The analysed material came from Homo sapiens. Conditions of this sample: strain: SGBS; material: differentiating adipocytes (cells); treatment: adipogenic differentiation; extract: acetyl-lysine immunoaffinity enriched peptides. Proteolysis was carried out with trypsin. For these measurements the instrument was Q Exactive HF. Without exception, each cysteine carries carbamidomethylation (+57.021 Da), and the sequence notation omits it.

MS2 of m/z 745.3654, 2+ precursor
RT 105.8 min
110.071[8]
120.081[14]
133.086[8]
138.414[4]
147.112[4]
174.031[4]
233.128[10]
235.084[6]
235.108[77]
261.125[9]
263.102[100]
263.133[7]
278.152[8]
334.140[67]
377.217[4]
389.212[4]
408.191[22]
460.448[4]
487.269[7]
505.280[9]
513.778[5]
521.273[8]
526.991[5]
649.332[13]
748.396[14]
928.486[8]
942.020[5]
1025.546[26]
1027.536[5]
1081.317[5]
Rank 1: DFAMPYFIQVMK
Est. probability: 99%
Modifications: none | Molecular formula: C71H104N14O17S2 | Intensity explained: 83% | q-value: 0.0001 | Source protein: Clathrin heavy chain 1 (CLTC, Q00610) | Protein's organism: Homo sapiens | Observed mass: 1488.716 Da | Stretches of unproven order: D1-F2, Y6-I8
Peaks accounted for:
| m/z | ion |
|---|---|
| 147.112 | y1+ |
| 278.152 | y2+ |
| 377.217 | y3+ |
| 505.280 | y4+ |
| 928.486 | y7+ |
| 1025.546 | y8+ |
| 263.102 | b2+ |
| 334.140 | b3+ |
| 261.125 | y2-NH3+ |
| 487.269 | y4-H2O+ |
| 748.396 | y6-NH3+ |
| 235.108 | a2+ |
| 408.191 | int(PYF) |
| 521.273 | int(PYFI) |
| 649.332 | int(PYFIQ) |
| 120.081 | F immonium |